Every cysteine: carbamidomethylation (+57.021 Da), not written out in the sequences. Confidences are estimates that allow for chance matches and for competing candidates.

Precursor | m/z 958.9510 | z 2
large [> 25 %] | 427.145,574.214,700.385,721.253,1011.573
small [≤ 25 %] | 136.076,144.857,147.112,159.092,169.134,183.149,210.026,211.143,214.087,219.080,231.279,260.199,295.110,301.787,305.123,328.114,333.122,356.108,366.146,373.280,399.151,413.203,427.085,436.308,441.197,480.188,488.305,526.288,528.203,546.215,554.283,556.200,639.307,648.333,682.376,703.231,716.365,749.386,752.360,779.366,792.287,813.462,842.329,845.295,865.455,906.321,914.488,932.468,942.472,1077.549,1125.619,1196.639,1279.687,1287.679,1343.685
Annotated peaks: {"147.112": "y1 +K", "260.199": "y2 +L", "373.280": "y3 +L", "488.305": "y4 +D", "700.385": "y6 +PD", "813.462": "y7 +L", "1011.573": "y9 +PT", "1125.619": "y10 +N", "1196.639": "y11 +A", "1343.685": "y12 +M[+15.9949]", "356.108": "b3 +[-17.0265]-QED", "427.145": "b4 +A", "574.214": "b5 +F", "721.253": "b6 +M[+15.9949]", "792.287": "b7 +A", "906.321": "b8 +N", "682.376": "y6-H2O", "1279.687": "y12-CH4SO", "556.200": "b5-H2O", "703.231": "b6-H2O", "842.329": "b8-CH4SO", "328.114": "a3", "399.151": "a4", "546.215": "a5", "183.149": "int. LP-CO", "211.143": "int. LP", "219.080": "int. M[+15.9949]A", "295.110": "int. FM[+15.9949]", "333.122": "int. M[+15.9949]AN", "366.146": "int. AFM[+15.9949]", "441.197": "int. LPDD", "480.188": "int. FM[+15.9949]AN", "554.283": "int. PDDLL"}
Assignment: [-17.0265]-QEDAFM[+15.9949]ANPTLPDDLLK
Est. probability: 0.99
PTMs: cyclisation to pyroglutamate on the N-terminus and oxidation on M6 | Elemental formula: C84H129N19O30S | Monoisotopic mass: 1915.8873 Da | Matched intensity: 86% | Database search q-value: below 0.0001 | From protein: DNA 5'-3' helicase (SMACR_02358, A0A8S9A175) | Protein positions: 299-315

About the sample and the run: Species of origin: Sordaria macrospora. Sample conditions: strain: R19027 (wild type); genotype: wild type; genome: PRJNA391581; material: mycelium; time: 7 days; medium: BMM liquid medium; method: trypsin digestion, pH 8. Proteolytic enzyme: trypsin.